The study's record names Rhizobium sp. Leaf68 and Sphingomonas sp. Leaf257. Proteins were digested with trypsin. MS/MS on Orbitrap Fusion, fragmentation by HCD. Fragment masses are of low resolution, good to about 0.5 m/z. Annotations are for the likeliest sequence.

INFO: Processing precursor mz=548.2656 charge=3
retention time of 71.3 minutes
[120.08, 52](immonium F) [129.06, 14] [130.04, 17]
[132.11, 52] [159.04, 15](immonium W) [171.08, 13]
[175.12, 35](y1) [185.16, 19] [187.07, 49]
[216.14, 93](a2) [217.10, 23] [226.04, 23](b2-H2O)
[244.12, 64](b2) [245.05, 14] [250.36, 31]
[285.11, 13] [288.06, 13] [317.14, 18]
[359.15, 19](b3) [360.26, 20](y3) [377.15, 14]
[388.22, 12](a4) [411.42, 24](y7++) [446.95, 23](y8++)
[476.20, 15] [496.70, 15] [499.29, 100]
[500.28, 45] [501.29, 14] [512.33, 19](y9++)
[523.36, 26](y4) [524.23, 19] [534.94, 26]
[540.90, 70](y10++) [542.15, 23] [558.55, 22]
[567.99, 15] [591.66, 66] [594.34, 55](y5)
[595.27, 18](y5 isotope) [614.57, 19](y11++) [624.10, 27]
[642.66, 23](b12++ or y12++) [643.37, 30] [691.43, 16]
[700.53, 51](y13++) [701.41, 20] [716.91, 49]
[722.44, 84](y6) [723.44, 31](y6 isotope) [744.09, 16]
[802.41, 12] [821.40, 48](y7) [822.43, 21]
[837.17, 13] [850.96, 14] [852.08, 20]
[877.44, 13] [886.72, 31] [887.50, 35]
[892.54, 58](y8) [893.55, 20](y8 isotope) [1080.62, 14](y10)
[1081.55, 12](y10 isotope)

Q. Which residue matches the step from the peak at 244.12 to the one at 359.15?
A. The distance between the peaks is 115.03, which fits the residue mass of aspartate (D), 115.03.

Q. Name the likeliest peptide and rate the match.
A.
  GWDGFGMAVQAYGKR - secure, 99%

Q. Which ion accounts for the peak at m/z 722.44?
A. That peak, m/z 722.44, is y6: the last 6 residues (QAYGKR), charge 1+.

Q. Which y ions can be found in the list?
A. y1, y3, y4, y5, y6, y7, y8, y9, y10, y11 and y13.